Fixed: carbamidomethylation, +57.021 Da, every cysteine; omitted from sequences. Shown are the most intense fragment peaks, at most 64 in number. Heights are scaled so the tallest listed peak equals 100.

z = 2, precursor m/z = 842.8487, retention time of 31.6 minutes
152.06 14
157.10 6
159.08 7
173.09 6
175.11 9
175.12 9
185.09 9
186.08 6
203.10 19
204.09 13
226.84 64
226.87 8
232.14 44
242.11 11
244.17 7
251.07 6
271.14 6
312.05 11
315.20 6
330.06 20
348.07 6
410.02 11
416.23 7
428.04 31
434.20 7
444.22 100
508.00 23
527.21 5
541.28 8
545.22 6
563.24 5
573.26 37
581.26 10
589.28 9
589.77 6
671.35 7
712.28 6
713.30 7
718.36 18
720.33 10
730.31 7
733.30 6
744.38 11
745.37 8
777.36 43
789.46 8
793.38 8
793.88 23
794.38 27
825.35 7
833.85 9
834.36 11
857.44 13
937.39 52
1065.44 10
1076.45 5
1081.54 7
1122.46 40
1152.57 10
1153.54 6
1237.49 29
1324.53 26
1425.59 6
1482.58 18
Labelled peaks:
175.12 y(1)
232.14 y(2)
444.22 y(4)
573.26 y(5)
720.33 y(6)
777.36 y(7)
937.39 y(8)
1065.44 y(9)
1122.46 y(10)
1237.49 y(11)
1324.53 y(12)
1425.59 y(13)
713.30 y(13)++
1482.58 y(14)
203.10 b(2)
563.24 b(6)
185.09 b(2)-H2O
242.11 b(3)-H2O
545.22 b(6)-H2O
730.31 b(8)-H2O
175.11 a(2)
833.85 parent-H2O++
159.08 internal TG
834.36 parent-H2O++ M+1
Best hit: TTGTSDGQCGFEPDGR
ID confidence: 0.99
Competing matches: nothing close
Modified residues: only the fixed ones | Elemental formula: C66H101N21O29S | Monoisotopic mass: 1683.6795 Da | Precursor error: +2.0 ppm | Share of listed intensity explained: 53% | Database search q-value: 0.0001 | Observed mass: 1683.683 Da | Residues the ladder does not order: P13-D14

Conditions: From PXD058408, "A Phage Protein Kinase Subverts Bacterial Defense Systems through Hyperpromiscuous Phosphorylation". The sample is from Escherichia coli. Cells were lysed in guanidinium buffer, proteins precipitated on filter plates and digested with trypsin, and phosphopeptides enriched with Fe-NTA beads. Recorded for this sample: material: cells. The digesting enzyme was trypsin. Fragmentation | HCD.